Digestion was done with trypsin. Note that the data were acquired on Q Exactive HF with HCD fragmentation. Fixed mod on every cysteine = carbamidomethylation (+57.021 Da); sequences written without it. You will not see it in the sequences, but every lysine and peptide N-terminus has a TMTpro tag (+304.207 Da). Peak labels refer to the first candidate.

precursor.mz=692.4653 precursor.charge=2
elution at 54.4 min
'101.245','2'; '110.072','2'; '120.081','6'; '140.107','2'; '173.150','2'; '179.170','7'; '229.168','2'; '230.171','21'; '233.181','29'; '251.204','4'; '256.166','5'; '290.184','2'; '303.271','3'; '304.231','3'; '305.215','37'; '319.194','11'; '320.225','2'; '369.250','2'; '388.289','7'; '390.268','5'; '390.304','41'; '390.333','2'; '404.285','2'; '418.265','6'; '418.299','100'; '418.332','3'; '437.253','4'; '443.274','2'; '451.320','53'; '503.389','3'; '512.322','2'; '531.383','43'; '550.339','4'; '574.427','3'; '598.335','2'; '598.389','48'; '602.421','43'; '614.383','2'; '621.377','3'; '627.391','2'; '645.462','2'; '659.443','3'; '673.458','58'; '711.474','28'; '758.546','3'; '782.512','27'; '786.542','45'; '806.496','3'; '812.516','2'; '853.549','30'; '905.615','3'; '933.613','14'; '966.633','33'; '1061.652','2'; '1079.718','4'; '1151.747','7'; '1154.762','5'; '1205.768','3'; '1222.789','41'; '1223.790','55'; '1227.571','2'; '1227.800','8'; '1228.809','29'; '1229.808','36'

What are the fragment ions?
{"y1": 451.320, "y2": 598.389, "y3": 711.474, "y4": 782.512, "y5": 853.549, "y6": 966.633, "b1": 418.299, "b2": 531.383, "b3": 602.421, "b4": 673.458, "b5": 786.542, "b6": 933.613, "a1": 390.304, "a2": 503.389, "a3": 574.427, "a4": 645.462, "a5": 758.546, "a6": 905.615, "internal IAA": 256.166, "internal IAAL": 369.250, "imm F": 120.081, "intact tag": 305.215}

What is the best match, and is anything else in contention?
IIAALFK
Est. probability: 99%

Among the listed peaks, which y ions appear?
y1, y2, y3, y4, y5 and y6.